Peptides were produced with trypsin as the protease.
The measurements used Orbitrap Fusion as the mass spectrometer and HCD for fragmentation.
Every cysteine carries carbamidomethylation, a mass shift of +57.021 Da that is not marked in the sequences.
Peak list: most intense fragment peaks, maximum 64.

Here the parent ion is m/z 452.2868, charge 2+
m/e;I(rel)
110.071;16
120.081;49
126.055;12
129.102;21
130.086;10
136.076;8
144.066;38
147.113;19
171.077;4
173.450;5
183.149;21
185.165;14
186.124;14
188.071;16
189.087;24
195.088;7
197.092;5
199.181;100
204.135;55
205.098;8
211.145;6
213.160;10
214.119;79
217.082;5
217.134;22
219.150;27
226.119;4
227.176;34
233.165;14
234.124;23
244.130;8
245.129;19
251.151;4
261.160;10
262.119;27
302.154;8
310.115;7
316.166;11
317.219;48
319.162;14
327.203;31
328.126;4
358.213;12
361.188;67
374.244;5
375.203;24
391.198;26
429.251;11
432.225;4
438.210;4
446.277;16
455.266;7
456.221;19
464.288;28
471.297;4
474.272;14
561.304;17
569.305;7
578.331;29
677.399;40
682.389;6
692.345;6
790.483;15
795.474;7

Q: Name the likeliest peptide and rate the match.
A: ILVNFLGK (confidence 99%)

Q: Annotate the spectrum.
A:
120.08	Imm-F
129.10	y1-18
130.09	y1-17
147.11	y1
186.12	y2-18
199.18	a2
204.14	y2
227.18	b2
317.22	y3
327.20	internal-LVN
361.19	internal-VNF
375.20	internal-NFL
432.23	internal-NFLG
446.28	y4-18
464.29	y4
474.27	internal-LVNF
561.30	y5-17
578.33	y5
677.40	y6
790.48	y7
Likely co-fragmented peptide: DTPPFLLLHGDK, 3+, precursor 451.58. Ions: b2 217.08, y3 319.16, y4 456.22, y5 569.31, y6 682.39, y7 795.47